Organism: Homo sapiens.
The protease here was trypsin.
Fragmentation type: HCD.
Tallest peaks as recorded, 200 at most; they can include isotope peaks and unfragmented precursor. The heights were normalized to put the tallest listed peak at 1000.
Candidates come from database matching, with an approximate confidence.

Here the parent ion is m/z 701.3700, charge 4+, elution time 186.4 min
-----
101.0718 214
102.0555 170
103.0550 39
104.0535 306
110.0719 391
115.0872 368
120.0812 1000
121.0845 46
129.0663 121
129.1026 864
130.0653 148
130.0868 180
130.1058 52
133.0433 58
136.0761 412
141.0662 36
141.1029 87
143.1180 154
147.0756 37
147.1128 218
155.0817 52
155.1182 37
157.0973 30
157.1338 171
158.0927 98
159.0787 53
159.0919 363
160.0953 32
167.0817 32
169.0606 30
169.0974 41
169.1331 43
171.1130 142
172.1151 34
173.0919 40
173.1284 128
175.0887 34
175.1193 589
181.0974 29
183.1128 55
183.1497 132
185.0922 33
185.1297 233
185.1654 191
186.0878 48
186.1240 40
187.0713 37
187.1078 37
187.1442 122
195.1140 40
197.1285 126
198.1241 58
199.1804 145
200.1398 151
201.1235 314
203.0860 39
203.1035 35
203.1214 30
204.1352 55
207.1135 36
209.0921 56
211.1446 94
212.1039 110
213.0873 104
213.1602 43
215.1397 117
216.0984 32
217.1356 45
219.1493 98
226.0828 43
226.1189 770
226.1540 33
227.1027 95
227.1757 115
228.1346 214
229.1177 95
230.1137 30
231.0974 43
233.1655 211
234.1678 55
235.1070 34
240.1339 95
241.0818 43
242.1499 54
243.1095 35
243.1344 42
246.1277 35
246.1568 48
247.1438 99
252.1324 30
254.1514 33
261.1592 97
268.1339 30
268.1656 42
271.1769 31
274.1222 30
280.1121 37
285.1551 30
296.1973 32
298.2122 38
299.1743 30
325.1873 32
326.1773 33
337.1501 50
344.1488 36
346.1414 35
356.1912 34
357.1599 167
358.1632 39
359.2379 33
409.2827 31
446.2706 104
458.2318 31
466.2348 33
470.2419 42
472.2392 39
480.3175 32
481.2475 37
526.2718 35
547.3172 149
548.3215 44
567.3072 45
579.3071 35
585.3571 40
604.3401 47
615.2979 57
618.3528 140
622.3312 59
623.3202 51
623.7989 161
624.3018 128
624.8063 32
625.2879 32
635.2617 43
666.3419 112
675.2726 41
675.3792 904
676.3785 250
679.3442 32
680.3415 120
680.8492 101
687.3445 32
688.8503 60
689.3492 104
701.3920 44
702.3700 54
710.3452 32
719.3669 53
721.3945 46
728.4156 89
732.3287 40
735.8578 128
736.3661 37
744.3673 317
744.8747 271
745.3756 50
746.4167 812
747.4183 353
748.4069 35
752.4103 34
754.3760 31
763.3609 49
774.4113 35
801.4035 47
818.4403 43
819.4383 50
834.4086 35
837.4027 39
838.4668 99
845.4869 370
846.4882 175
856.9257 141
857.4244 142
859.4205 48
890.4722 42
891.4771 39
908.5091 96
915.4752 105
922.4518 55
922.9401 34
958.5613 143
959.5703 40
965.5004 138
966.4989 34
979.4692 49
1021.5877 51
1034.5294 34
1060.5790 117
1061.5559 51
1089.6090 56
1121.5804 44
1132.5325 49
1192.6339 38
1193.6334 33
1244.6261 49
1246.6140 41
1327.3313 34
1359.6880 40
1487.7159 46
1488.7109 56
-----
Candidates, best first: {"DLDKC[Carbamidomethyl]KVAMANIQPQMLVAGATSIAR picked at isotope +1": "very likely"}
Modifications: carbamidomethylation on C5 | Calculated monoisotopic mass: 2800.4398 Da | Neutral mass: 2801.451 Da (M+1 peak) | Order not shown by the fragments: D1-L2, C5-V7, A8-A10, P14-Q15
Identified fragments: 675.3792 is y7 | 746.4167 is y8 | 175.1193 is y1 | 845.4869 is y9 | 747.4183 is y8 isotope | 744.3673 is b13++ | 201.1235 is a2 | 104.0535 is M immonium | 744.8747 is b13++ isotope | 676.3785 is y7 isotope | 101.0718 is Q immonium | 228.1346 is int. VAG | 846.4882 is y9 isotope | 357.1599 is int. PQM | 623.7989 is b11++ | 547.3172 is y5 | 958.5613 is y10 | 857.4244 is b15++ isotope | 856.9257 is b15++ | 618.3528 is y6 | 735.8578 is b13-NH3++ | 624.3018 is b11++ isotope | 680.3415 is b12++ | 212.1039 is int. GAT-H2O | 446.2706 is y4 | 680.8492 is b12++ isotope | 158.0927 is y1-NH3 | 229.1177 is b2 | 728.4156 is y8-H2O | 133.0433 is C(cam) immonium | 615.2979 is b16+++ | 1089.6090 is y11 | 1488.7109 is b13 isotope | 922.4518 is b16++ | 745.3756 is b13++ 2nd isotope | 1132.5325 is b10 | 859.4205 is b7 | 246.1568 is y2 | 1487.7159 is b13 | 548.3215 is y5 isotope | 470.2419 is int. PQML | 1246.6140 is b11 | 1359.6880 is b12 | 959.5703 is y10 isotope | 472.2392 is b4 | 358.1632 is int. PQM isotope | 736.3661 is b13-NH3++ isotope | 344.1488 is b3 | 356.1912 is int. NIQ | 359.2379 is y3 | 624.8063 is b11++ 2nd isotope | 274.1222 is int. AMA | 230.1137 is int. GAT